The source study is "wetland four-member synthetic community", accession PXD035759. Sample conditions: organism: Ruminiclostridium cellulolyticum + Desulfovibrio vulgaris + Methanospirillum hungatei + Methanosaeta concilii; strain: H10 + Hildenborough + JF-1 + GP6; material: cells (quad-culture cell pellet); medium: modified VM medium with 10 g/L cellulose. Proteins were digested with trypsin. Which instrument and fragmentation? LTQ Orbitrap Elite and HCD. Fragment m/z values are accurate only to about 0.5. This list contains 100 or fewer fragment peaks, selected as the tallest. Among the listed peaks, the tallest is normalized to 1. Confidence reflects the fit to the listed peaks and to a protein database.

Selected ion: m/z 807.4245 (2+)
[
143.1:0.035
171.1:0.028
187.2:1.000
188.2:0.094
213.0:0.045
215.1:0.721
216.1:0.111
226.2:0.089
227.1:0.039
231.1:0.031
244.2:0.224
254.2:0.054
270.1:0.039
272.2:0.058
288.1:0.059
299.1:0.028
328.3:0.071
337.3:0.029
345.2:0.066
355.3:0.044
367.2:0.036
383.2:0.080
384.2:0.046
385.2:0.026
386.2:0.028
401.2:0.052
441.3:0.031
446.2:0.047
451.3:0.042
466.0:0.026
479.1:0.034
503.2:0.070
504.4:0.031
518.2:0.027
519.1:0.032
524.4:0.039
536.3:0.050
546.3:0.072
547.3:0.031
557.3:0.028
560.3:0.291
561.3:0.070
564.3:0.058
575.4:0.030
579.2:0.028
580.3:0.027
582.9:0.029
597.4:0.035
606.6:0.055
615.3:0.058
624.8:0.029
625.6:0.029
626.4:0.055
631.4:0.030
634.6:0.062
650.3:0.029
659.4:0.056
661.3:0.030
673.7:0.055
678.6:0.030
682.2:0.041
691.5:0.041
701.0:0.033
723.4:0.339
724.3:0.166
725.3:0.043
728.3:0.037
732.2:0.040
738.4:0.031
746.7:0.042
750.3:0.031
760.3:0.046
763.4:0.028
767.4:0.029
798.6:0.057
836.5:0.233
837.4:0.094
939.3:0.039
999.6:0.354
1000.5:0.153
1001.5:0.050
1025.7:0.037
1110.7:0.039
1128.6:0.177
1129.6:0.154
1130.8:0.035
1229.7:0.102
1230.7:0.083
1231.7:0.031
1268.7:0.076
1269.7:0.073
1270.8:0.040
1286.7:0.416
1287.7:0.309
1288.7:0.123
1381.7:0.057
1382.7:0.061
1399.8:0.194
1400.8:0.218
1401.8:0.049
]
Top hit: TLLGTEYLYGGTTPK, probability 0.99
Mass error: -0.2 ppm
Share of listed intensity explained: 63%
Bond coverage: 11 of 14
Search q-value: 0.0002
Precursor neutral mass: 1612.834 Da
Stretches of unproven order: T1-L2, P14-K15
Peaks accounted for: a(2) 187.2; b(2) 215.1; y(2)-H2O 226.2; y(2) 244.2; b(3) 328.3; y(3) 345.2; b(4)-H2O 367.2; y(4) 446.2; y(6) 560.3; y(6) iso1 561.3; b(6)-H2O 597.4; y(7) 723.4; y(7) iso1 724.3; b(7)-H2O 760.3; y(8) 836.5; y(8) iso1 837.4; y(9) 999.6; y(9) iso1 1000.5; y(10) 1128.6; y(10) iso1 1129.6; y(11) 1229.7; y(11) iso1 1230.7; y(12)-H2O 1268.7; y(12) 1286.7; y(12) iso1 1287.7; y(13)-H2O 1381.7; y(13)-NH3 1382.7; y(13) 1399.8